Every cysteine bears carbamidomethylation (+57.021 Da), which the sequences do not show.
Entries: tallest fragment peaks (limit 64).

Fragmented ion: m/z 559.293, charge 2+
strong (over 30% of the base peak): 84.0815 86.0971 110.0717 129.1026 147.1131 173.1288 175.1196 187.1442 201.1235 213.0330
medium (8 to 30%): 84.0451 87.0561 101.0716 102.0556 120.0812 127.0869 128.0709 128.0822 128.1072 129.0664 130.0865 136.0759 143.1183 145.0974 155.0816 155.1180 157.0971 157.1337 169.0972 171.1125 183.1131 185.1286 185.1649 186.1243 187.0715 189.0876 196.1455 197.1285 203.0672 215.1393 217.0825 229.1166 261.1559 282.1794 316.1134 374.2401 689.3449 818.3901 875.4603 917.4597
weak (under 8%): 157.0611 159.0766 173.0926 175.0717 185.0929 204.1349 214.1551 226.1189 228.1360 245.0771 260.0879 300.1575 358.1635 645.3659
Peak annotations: 147.1131 [y(1)] | 261.1559 [y(2)] | 374.2401 [y(3)] | 689.3449 [y(6)] | 818.3901 [y(7)] | 917.4597 [y(8)] | 201.1235 [b(2)] | 129.1026 [y(1)-H2O] | 130.0865 [y(1)-NH3] | 183.1131 [b(2)-H2O] | 282.1794 [b(3)-H2O] | 173.1288 [a(2)] | 300.1575 [int(VEA)] | 316.1134 [int(EAD)] | 358.1635 [int(DEL)] | 84.0451 [imm E-H2O] | 84.0815 [imm K-NH3] | 86.0971 [imm L/I] | 87.0561 [imm N] | 102.0556 [imm E]
Best match: VTVEADELNK, high
Molecular formula: C47H80N12O19; Intensity explained: 51%; Bonds covered: 6 of 9; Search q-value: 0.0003; Protein: Cytoplasmic tRNA 2-thiolation protein 1 (tut-1, O76365); Protein positions: 328-337; Organism: Caenorhabditis elegans; Neutral mass: 1116.571 Da; Residues the ladder does not order: V1-T2, A5-E7

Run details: Organisms in this study: Caenorhabditis elegans and Homo sapiens. Proteins were proteolysed with trypsin. Setup: Q Exactive HF, HCD.